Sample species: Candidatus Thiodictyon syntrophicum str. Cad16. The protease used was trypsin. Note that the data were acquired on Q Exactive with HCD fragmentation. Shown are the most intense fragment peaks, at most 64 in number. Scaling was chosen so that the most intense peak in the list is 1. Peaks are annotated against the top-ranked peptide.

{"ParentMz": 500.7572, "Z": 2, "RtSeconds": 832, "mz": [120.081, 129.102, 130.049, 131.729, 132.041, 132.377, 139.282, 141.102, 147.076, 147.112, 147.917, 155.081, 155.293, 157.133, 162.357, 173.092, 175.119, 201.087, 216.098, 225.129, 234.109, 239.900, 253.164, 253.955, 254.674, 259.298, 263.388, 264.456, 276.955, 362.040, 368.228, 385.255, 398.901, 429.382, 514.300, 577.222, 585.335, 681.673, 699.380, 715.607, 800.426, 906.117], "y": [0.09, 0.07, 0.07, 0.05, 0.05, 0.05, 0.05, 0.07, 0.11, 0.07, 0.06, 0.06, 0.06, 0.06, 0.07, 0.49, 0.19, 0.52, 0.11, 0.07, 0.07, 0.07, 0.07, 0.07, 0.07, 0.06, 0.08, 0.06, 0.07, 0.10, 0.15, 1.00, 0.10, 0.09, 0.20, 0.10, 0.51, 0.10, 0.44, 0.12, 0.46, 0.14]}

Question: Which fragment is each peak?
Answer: 175.119 (y1) | 385.255 (y3) | 514.300 (y4) | 585.335 (y5) | 699.380 (y6) | 800.426 (y7) | 201.087 (b2) | 368.228 (y3-17) | 173.092 (a2) | 216.098 (int(TN))

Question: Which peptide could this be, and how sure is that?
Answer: AETNAEPIR (0.99)

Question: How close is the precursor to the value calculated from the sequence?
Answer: Theory gives m/z 500.7565; the error is then +1.3 ppm.